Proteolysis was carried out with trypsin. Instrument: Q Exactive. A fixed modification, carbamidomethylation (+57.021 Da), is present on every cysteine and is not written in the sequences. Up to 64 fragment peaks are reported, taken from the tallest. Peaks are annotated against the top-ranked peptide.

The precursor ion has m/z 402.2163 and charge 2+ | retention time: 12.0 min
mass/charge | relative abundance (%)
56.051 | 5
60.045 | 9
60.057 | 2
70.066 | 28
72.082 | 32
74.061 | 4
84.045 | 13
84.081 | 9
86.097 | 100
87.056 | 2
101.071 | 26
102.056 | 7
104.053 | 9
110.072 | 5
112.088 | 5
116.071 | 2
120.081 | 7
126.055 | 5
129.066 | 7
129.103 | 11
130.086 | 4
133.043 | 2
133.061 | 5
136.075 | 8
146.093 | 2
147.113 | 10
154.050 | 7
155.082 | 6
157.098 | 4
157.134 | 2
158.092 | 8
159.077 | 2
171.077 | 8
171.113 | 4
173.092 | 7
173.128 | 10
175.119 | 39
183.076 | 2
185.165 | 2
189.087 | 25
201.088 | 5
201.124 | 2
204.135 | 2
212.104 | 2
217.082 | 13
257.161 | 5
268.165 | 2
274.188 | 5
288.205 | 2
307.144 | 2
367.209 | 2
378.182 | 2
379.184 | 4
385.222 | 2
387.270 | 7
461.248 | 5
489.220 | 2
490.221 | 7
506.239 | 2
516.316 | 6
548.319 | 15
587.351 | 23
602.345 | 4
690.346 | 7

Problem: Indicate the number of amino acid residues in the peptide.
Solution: Residue count: 7.

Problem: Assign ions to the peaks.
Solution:
y1 +R	175.119
y2 +V	274.188
y3 +L	387.270
y4 +E	516.316
y5 +A	587.351
b2 +SE	217.082
y1-NH3	158.092
y2-NH3	257.161
a1	60.045
a2	189.087
internal EA-CO	173.092
internal EA-H2O	183.076
internal EA	201.088
imm. V	72.082
imm. E-H2O	84.045
imm. L/I	86.097
imm. E	102.056
imm. R-NH3	112.088

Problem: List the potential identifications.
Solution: SEAELVR 99%

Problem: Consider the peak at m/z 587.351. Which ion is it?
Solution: mz=587.351; ion=y5; description=the last 5 residues (AELVR), charge 1+